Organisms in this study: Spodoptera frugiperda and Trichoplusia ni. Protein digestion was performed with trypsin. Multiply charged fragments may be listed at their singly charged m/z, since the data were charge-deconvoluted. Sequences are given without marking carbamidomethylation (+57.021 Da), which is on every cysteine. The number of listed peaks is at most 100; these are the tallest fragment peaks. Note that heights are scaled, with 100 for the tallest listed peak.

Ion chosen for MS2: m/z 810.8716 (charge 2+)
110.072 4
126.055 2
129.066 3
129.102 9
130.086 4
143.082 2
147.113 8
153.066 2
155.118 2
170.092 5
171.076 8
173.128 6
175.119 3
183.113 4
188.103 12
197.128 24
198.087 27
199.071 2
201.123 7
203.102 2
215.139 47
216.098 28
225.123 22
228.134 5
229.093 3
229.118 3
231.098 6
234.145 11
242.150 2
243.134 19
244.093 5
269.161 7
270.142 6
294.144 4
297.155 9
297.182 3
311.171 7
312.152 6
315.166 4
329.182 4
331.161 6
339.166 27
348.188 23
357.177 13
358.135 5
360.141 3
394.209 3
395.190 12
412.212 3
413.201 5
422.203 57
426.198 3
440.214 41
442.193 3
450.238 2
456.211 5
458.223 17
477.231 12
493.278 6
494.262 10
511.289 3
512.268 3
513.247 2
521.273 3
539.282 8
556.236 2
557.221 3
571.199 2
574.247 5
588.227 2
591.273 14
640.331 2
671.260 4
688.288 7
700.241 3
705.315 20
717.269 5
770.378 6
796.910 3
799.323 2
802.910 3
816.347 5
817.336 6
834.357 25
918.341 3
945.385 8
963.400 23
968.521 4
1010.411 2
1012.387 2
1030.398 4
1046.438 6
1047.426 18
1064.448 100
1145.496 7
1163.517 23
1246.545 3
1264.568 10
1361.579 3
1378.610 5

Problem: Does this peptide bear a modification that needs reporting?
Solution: No modifications to list.

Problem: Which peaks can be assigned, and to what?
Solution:
y1	147.11
y2	234.15
y3	348.19
y4	477.23
y5	591.27
y6	705.32
y7	834.36
y8	963.40
y9	1064.45
y10	1163.52
y11	1264.57
y12	1378.61
b2	243.13
b3	357.18
b4	458.22
y1-H2O	129.10
y1-NH3	130.09
y3-NH3	331.16
y5-NH3	574.25
y6-NH3	688.29
y7-H2O	816.35
y7-NH3	817.34
y8-H2O	945.39
y9-H2O	1046.44
y9-NH3	1047.43
y10-H2O	1145.50
y11-H2O	1246.55
y12-NH3	1361.58
b2-H2O	225.12
b3-H2O	339.17
b4-H2O	440.21
b5-H2O	539.28
b6-H2O	640.33
a2	215.14
a3	329.18
internal TV-CO	173.13
internal TV-H2O	183.11
internal NT-CO	188.10
internal NT-H2O	198.09
internal TV	201.12
internal TE-CO	203.10
internal NT	216.10
internal LN	228.13
internal NN	229.09
internal TE	231.10
internal EN	244.09
internal NTV-H2O	297.16
internal NTV	315.17
internal ENN	358.14
internal TEE	360.14

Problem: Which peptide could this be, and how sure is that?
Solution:
#1 ELNTVTEENNENSK [0.99]

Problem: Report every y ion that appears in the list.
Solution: y1, y2, y3, y4, y5, y6, y7, y8, y9, y10, y11 and y12.

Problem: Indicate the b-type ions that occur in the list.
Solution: b2, b3 and b4.

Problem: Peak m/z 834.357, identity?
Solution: m/z 834.357 is identified as y7, representing the last 7 residues (ENNENSK), charge 1+.